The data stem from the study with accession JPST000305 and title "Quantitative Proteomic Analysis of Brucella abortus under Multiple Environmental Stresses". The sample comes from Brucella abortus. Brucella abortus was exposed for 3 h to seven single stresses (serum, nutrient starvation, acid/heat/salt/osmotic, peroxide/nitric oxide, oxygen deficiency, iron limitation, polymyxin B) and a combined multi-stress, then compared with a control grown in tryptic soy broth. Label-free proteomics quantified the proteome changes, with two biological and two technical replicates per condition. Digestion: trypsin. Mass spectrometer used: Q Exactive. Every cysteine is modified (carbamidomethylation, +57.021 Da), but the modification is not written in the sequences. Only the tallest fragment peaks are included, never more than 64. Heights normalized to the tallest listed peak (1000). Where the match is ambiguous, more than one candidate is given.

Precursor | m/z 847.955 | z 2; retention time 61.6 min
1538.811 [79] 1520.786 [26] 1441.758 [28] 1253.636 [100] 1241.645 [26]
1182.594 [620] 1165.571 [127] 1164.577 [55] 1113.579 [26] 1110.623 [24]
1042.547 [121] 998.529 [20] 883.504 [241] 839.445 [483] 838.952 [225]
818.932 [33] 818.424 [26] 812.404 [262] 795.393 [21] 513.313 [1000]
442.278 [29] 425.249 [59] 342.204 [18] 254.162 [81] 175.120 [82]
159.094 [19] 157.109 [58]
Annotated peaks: 157.109 [y1-H2O] | 159.094 [Imm-W] | 175.120 [y1] | 254.162 [b2] | 425.249 [y4-NH3] | 442.278 [y4] | 513.313 [y5] | 795.393 [b7-NH3] | 812.404 [b7] | 838.952 [precursor-H2O 2+] | 839.445 [precursor-NH3 2+] | 883.504 [y9] | 998.529 [y10] | 1164.577 [b11-H2O] | 1165.571 [b11-NH3] | 1182.594 [b11] | 1253.636 [b12] | 1441.758 [y14] | 1520.786 [b15] | 1538.811 [y15]
Likeliest peptide: RPGWSLDALADAPLGR
Match confidence: 0.90
Other contenders: nothing close
Molecular formula: C75H119N23O22 | Calculated mass: 1693.8900 Da | Bonds covered: 7 of 15 | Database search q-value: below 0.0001 | Neutral mass: 1693.895 Da